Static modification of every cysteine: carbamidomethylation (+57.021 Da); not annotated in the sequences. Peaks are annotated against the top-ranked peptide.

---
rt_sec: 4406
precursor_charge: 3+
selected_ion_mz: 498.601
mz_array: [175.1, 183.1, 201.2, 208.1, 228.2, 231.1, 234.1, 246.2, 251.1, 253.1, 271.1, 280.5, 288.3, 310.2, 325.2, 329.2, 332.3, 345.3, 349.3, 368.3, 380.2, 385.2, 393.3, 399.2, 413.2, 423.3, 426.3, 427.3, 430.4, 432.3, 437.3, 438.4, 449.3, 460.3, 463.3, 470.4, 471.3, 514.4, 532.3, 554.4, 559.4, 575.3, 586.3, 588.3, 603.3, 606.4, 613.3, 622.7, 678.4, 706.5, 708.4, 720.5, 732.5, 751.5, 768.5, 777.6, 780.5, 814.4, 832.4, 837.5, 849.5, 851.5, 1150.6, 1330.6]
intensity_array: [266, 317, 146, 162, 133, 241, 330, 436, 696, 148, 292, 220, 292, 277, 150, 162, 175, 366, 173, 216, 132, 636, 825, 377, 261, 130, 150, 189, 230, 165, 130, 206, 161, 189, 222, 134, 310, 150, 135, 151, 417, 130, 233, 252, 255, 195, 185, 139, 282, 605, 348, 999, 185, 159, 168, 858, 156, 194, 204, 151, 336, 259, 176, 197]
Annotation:
246.2	y2 +VK
345.3	y3 +V
460.3	y4 +D
559.4	y5 +V
280.5	y5^2+
706.5	y6 +F
777.6	y7 +A
622.7	y11^2+
251.1	b2 +LH
380.2	b3 +E
588.3	b5 +AH
575.3	b10^2+
228.2	y2-18
613.3	y11-18^2+
423.3	a4
What it could be:
1) LHEAHEAFVDVVK - 99%
Modifications: none | Calculated monoisotopic mass: 1492.7674 Da | Cleavages seen: 9 of 12 | Protein match: ADP-ribosylation factor family protein (CGC20_6615, A0A3Q8IFX9) | Protein positions: 101-113 | Residues the ladder does not order: L1-H2, A4-H5, V12-K13

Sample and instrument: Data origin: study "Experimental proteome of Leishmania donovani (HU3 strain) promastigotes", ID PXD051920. The material is from Leishmania donovani. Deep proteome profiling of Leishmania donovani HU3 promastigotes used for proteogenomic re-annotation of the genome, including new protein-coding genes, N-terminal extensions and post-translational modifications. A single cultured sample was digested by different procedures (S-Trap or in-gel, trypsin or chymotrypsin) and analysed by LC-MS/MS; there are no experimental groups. The peptides result from digestion with trypsin. The experiment used LTQ Orbitrap Velos as its mass spectrometer. Fragment tolerance: 0.5 m/z.